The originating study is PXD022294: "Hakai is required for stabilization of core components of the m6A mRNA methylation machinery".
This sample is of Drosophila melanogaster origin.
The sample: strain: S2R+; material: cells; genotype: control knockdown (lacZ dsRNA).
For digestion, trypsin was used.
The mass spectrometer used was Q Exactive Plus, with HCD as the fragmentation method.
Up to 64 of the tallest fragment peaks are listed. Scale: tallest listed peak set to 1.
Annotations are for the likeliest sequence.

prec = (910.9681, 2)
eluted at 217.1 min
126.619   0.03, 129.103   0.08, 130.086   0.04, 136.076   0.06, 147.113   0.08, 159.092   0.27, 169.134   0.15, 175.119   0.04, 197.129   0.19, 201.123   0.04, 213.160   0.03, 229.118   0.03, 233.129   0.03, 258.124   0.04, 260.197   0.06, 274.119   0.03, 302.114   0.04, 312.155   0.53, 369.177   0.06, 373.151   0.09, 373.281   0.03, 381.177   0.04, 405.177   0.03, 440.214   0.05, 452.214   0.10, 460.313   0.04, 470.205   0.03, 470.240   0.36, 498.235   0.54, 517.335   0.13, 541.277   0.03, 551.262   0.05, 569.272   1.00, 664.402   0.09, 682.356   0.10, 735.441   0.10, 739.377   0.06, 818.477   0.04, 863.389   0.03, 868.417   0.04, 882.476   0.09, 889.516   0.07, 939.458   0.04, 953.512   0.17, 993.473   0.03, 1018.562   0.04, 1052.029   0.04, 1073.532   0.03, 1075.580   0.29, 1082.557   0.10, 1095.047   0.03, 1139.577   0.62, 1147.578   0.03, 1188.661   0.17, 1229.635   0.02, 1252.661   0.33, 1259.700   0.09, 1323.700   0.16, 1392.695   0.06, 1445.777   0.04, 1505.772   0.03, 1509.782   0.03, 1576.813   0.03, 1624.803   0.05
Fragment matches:
mz,ion
147.113,y1
260.197,y2
373.281,y3
460.313,y4
517.335,y5
664.402,y6
735.441,y7
882.476,y8
953.512,y9
1082.557,y10
1139.577,y11
1252.661,y12
1323.700,y13
1509.782,y14
1624.803,y15
197.129,b2
312.155,b3
498.235,b4
569.272,b5
682.356,b6
739.377,b7
868.417,b8
939.458,b9
129.103,y1-H2O
130.086,y1-NH3
818.477,y8-CH4SO
889.516,y9-CH4SO
1018.562,y10-CH4SO
1075.580,y11-CH4SO
1188.661,y12-CH4SO
1259.700,y13-CH4SO
1445.777,y14-CH4SO
551.262,b5-H2O
169.134,a2
470.240,a4
541.277,a5
201.123,internal-SL
258.124,internal-WA
274.119,internal-DW-CO
302.114,internal-DW
373.151,internal-ADW
159.092,Imm-W
Peptide matches: {"(+26.02)-VADWALGEAM(+15.99)AFGSLLK": "probable"}
Mods: an acetaldehyde adduct on the N-terminus and oxidation on M10; Calculated monoisotopic mass: 1819.9179 Da; Precursor error: +2.1 ppm; Intensity explained: 88%; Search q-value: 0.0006; Protein: 2-oxoglutarate dehydrogenase, mitochondrial (Ogdh1, A8JNU6); Residues: 643-659; Organism: Drosophila melanogaster; Observed mass: 1819.922 Da; Order taken from the database: V1-A2